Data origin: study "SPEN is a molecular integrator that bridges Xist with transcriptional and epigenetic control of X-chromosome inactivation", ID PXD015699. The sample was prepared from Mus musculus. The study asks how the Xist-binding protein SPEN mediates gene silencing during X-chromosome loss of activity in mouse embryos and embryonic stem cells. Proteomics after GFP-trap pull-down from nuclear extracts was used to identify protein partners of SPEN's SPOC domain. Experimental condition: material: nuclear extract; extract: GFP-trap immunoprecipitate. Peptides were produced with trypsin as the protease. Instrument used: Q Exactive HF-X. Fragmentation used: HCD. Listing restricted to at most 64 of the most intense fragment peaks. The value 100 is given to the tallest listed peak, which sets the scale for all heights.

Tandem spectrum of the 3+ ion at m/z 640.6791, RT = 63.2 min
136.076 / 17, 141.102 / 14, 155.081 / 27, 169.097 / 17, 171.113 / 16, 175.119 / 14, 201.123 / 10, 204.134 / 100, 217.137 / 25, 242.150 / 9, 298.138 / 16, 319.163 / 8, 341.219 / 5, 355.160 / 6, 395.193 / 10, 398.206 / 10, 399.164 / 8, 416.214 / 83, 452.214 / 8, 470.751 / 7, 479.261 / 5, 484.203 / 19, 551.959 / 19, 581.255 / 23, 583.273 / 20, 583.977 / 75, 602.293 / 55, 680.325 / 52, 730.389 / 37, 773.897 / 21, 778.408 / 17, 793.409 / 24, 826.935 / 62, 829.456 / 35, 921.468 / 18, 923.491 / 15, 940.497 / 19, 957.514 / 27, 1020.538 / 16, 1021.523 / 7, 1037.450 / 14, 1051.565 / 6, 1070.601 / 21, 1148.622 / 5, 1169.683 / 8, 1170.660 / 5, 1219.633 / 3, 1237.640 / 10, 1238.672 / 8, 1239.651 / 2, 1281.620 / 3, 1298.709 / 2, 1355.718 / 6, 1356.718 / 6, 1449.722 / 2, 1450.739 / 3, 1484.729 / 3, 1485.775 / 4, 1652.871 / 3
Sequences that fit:
  LGPPAEGEVIQVKWPDGK (confidence 99%)
Modifications: none | Calculated monoisotopic mass: 1919.0153 Da | Precursor error: +0.1 ppm | Share of listed intensity explained: 70% | Bonds covered: 12 of 17 | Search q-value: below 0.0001 | Measured neutral mass: 1919.015 Da | Order taken from the database: L1-G2, A5-G7, E8-V9, G17-K18
Ions assigned: PA-CO internal = 141.102, GP internal = 155.081, PA internal = 169.097, b2 = 171.113, y2 = 204.134, IQ internal = 242.150, PAE internal = 298.138, y3 = 319.163, VIQ internal = 341.219, PAEG internal = 355.160, PPAE internal = 395.193, y4-H2O = 398.206, WPD internal = 399.164, y4 = 416.214, PPAEG internal = 452.214, y8-NH3++ = 470.751, y8++ = 479.261, PAEGE internal = 484.203, PPAEGE internal = 581.255, PAEGEV internal = 583.273, y16+++ = 583.977, y5 = 602.293, y6 = 730.389, y14++ = 778.408, y15++ = 826.935, y7 = 829.456, y8-NH3 = 940.497, y8 = 957.514, y9 = 1070.601, y11 = 1298.709, y15 = 1652.871